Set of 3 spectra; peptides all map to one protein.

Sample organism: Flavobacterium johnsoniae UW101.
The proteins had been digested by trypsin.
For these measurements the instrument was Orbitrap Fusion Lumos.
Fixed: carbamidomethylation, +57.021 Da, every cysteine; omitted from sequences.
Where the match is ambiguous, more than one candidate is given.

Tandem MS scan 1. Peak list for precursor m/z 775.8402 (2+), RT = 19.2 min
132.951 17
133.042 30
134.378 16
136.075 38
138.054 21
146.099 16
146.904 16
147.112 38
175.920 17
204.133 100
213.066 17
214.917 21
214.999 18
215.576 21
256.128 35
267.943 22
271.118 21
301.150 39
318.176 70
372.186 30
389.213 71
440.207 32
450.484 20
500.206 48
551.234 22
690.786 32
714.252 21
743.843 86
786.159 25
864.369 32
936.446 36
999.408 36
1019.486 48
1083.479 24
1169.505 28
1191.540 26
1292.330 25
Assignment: GICHM(ox)QANAYANGK [firm]
Interpreted peaks: 147.11: y1 | 204.13: y2 | 318.18: y3 | 389.21: y4 | 936.45: y9 | 1083.48: y10 | 690.79: y12^2+ | 999.41: b9 | 500.21: b9^2+ | 301.15: y3-NH3 | 372.19: y4-NH3 | 1019.49: y10-CH4SO | 551.23: b5-CH4SO | 864.37: b8-CH4SO | 1169.51: b11-CH4SO | 743.84: precursor-CH4SO^2+ | 133.04: Imm-C(cam) | 136.08: Imm-Y

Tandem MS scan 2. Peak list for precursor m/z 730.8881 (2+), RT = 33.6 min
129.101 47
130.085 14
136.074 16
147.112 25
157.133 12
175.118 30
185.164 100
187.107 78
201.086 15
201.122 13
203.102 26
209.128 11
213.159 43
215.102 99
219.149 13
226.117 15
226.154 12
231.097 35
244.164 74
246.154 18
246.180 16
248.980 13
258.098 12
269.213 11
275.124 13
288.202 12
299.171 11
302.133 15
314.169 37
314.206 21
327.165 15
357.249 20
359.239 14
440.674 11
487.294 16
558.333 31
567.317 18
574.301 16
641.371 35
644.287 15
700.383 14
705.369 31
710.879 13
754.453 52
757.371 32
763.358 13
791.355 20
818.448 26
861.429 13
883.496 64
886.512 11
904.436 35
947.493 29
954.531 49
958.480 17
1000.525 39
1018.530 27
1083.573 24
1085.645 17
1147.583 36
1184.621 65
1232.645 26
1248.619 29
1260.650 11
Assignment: LVTEAELM(ox)AQIAR [firm]
Interpreted peaks: 175.12: y1 | 246.15: y2 | 359.24: y3 | 487.29: y4 | 558.33: y5 | 705.37: y6 | 818.45: y7 | 947.49: y8 | 1018.53: y9 | 1248.62: y11 | 213.16: b2 | 314.21: b3 | 641.37: y6-CH4SO | 754.45: y7-CH4SO | 883.50: y8-CH4SO | 954.53: y9-CH4SO | 1000.53: y9-H2O | 1083.57: y10-CH4SO | 1184.62: y11-CH4SO | 185.16: a2 | 302.13: TEA internal | 314.17: AEL internal

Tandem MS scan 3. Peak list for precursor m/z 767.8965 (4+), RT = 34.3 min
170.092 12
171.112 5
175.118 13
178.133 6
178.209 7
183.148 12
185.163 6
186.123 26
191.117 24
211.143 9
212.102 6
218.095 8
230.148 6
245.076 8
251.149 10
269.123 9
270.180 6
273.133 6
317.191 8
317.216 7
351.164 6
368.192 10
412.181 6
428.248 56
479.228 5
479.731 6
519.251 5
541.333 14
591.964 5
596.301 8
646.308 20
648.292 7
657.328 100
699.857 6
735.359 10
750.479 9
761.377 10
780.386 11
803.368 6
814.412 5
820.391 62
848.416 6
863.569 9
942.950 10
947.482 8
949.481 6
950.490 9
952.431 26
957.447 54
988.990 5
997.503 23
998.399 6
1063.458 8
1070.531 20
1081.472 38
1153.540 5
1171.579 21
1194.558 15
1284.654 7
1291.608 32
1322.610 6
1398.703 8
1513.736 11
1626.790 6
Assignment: AFGKDEISVKPNGVLDNLTLHYPNEAAR [firm]
Interpreted peaks: 175.12: y1 | 317.19: y3 | 657.33: y6 | 820.39: y7 | 957.45: y8 | 479.23: y8^2+ | 1070.53: y9 | 1171.58: y10 | 1284.65: y11 | 1398.70: y12 | 699.86: y12^2+ | 1513.74: y13 | 997.50: y18^2+ | 519.25: b5 | 648.29: b6 | 761.38: b7 | 848.42: b8 | 947.48: b9 | 803.37: y7-NH3 | 988.99: y18-NH3^2+ | 191.12: a2 | 186.12: GK internal | 212.10: PN internal | 245.08: DE internal | 251.15: LH internal | 269.12: PNG internal | 270.18: GVL internal | 368.19: PNGV internal | 412.18: PNEA internal | 596.30: PNGVLD internal | 479.73: y8^2+ 13C

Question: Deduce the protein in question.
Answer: Multifunctional fusion protein (fabZ, A5FFU1).

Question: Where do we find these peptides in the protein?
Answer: AFGKDEISVKPNGVLDNLTLHYPNEAAR (235-262), GICHMQANAYANGK (437-450), LVTEAELMAQIAR (451-463).

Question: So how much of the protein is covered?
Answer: 12% coverage, from 55 of 465 residues.